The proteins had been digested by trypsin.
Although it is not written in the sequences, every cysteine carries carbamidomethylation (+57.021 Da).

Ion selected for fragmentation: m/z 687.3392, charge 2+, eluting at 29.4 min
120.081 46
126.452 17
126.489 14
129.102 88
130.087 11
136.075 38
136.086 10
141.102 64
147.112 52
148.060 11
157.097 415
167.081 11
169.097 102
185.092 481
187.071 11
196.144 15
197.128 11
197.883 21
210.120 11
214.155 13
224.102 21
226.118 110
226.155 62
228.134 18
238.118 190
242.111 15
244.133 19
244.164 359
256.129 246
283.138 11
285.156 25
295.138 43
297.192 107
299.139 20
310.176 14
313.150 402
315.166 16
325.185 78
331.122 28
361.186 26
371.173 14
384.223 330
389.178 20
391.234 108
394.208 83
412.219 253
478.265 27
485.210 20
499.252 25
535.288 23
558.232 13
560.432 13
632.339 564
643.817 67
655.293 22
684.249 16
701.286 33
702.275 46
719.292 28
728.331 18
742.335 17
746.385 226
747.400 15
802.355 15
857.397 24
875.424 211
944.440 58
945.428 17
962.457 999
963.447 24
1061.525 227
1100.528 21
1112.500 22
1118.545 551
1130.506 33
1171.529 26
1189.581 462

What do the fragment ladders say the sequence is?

A neutral mass of 1372.664 Da follows from the precursor at m/z 687.3392 with charge 2+.

y fragments, read from the C-terminus, starting with one water and one proton (19.018):
y1 147.112: +128.094 = K
y2 244.164: +97.052 = P
y3 391.234: +147.070 = F
y4 478.265: +87.031 = S
y5 535.288: +57.023 = G
y6 632.339: +97.051 = P
y7 746.385: +114.046 = N
y8 875.424: +129.039 = E
y9 962.457: +87.033 = S
y10 1061.525: +99.068 = V
y11 1118.545: +57.020 = G
y12 1189.581: +71.036 = A
Last y ion to MH+: 184.09 = possibly P + S (order not shown)

b-ion series, N-terminus onward, starting at 1.007 (a proton):
b2 185.092: +184.085 = possibly P + S (order not shown)
b3 256.129: +71.037 = A
b4 313.150: +57.021 = G
b5 412.219: +99.069 = V
b6 499.252: +87.033 = S
b8 742.335: +243.083 = possibly D + Q, or E + N, or G + W (order not shown)
b? 1130.506: +388.171 = a stretch of undetermined residues
Last b ion to MH+ minus water: 225.15 = possibly K + P (order not shown)

These steps get as far as [gap 184.085]AGVSENPGSFPK, leaving the gaps open.

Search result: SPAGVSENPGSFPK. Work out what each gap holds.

SP accounts for the 184.085 gap (calc. 184.085).
Whole peptide: calculated 1372.662 Da, measured 1372.664.

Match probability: 99%
Explained peaks: y1+ at 147.112; y2+ at 244.164; y3+ at 391.234; y4+ at 478.265; y5+ at 535.288; y6+ at 632.339; y7+ at 746.385; y8+ at 875.424; y9+ at 962.457; y10+ at 1061.525; y11+ at 1118.545; y12+ at 1189.581; y13++ at 643.817; b2+ at 185.092; b3+ at 256.129; b4+ at 313.150; b5+ at 412.219; b6+ at 499.252; b8+ at 742.335; b12+ at 1130.506; y1-H2O+ at 129.102; y1-NH3+ at 130.087; y2-H2O+ at 226.155; y9-H2O+ at 944.440; y9-NH3+ at 945.428; y11-H2O+ at 1100.528; b2-H2O+ at 167.081; b3-H2O+ at 238.118; b4-H2O+ at 295.138; b5-H2O+ at 394.208; b12-H2O+ at 1112.500; a2+ at 157.097; a3+ at 228.134; a4+ at 285.156; a5+ at 384.223; internal-PA-CO at 141.102; internal-PA at 169.097; internal-PGS-H2O at 224.102; internal-PAG at 226.118; internal-PGS at 242.111; internal-AGVS at 315.166; internal-PAGV at 325.185; internal-SEN at 331.122; internal-PGSF at 389.178; Imm-F at 120.081